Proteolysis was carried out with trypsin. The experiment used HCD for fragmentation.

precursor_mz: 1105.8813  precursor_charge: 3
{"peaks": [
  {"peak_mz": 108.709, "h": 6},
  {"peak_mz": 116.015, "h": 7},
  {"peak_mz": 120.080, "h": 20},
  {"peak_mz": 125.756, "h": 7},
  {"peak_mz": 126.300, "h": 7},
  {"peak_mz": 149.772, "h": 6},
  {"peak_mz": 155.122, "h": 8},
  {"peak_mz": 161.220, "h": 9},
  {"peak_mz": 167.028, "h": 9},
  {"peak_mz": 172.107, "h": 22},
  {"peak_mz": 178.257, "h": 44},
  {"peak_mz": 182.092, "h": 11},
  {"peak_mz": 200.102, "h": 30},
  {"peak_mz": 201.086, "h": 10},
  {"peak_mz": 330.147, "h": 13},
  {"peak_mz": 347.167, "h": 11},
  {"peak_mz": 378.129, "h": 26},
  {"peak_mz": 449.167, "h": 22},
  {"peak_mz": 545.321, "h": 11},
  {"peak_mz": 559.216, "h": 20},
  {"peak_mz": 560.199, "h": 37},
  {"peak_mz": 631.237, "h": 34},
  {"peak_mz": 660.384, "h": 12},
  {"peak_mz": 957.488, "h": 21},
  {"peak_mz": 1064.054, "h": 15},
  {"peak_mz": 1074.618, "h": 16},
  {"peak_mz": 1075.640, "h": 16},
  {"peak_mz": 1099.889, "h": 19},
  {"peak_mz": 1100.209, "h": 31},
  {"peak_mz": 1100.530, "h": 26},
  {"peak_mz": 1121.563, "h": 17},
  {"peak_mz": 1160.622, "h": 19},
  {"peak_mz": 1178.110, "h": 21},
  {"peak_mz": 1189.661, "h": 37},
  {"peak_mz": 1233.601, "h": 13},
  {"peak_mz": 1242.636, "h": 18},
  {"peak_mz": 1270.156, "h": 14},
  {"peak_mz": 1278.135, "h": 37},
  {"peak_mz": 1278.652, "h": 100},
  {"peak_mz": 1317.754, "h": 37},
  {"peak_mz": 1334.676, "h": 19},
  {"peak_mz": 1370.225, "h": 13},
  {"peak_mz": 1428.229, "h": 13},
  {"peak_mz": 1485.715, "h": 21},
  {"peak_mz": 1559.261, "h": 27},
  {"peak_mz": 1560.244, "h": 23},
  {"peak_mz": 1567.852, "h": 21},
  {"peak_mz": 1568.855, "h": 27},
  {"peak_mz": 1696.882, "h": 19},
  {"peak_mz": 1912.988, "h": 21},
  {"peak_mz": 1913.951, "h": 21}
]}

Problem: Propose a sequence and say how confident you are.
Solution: QAFDDAIAELDTLSEESYKDSTLIMQLLR
Conf.: 99%
Lower-ranked matches: none

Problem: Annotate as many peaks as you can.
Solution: y5 at 660.384, y9 at 1074.618, y10 at 1189.661, y11 at 1317.754, y13 at 1567.852, y14 at 1696.882, y16 at 1912.988, y18++ at 1064.054, y19++ at 1121.563, y20++ at 1178.110, y21++ at 1242.636, y22++ at 1278.135, y23++ at 1334.676, y24++ at 1370.225, b2 at 200.102, b3 at 347.167, y21-H2O++ at 1233.601, b2-H2O at 182.092, b3-NH3 at 330.147, b5-H2O at 559.216, b5-NH3 at 560.199, b6-NH3 at 631.237, a2 at 172.107, precursor-H2O+++ at 1099.889, precursor-NH3+++ at 1100.209, int(AE) at 201.086, int(FDD) at 378.129, int(AFDD) at 449.167, F immonium at 120.080, y13 isotope at 1568.855

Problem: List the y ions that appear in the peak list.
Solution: y5, y9, y10, y11, y13, y14, y16, y18, y19, y20, y21, y22, y23 and y24.

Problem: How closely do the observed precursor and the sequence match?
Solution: The calculated m/z is 1105.8815, so the error is -0.2 ppm.

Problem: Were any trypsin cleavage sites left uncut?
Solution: 1 skipped, after K19.

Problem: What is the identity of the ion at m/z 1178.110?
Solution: mz=1178.110; ion=y20++; description=the last 20 residues (LDTLSEESYKDSTLIMQLLR), charge 2+